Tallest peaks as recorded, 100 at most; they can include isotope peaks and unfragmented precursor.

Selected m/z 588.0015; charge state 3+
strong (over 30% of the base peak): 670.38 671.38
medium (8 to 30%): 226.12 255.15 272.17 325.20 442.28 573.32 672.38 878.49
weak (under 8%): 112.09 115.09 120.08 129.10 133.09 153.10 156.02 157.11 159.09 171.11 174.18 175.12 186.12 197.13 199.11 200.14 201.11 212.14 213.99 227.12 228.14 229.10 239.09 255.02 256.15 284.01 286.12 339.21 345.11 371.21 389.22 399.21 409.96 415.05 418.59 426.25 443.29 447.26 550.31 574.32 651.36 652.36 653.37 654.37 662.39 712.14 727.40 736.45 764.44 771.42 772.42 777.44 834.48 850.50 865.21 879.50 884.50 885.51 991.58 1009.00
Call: TPARPQLNLTPMGLPR (very high, 99%)
Modified residues: none | Molecular formula: C77H132N24O21S | Monoisotopic mass: 1760.9720 Da | Explained intensity: 81%
Marked peaks: 112.09 is Imm-R-NH3; 157.11 is y1-H2O; 171.11 is a2; 175.12 is y1; 199.11 is b2; 200.14 is internal-LN-CO; 201.11 is internal-PM-CO; 226.12 is internal-PQ; 227.12 is internal-PQ isotope; 228.14 is internal-LN; 229.10 is internal-PM; 255.15 is y2-NH3; 256.15 is y2-NH3 isotope; 272.17 is y2; 286.12 is internal-PMG; 325.20 is internal-PAR; 339.21 is internal-PQL; 399.21 is internal-PMGL; 426.25 is b4; 442.28 is y4; 443.29 is y4 isotope; 550.31 is internal-PARPQ; 573.32 is y5; 574.32 is y5 isotope; 651.36 is b6; 670.38 is y6; 671.38 is y6 isotope; 672.38 is y6 2nd isotope; 736.45 is a7; 764.44 is b7; 771.42 is y7; 772.42 is y7 isotope; 850.50 is a8; 878.49 is b8; 879.50 is b8 isotope; 884.50 is y8; 885.51 is y8 isotope; 991.58 is b9

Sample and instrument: Origin (species): Homo sapiens. Digested with trypsin. Ions fragmented via HCD.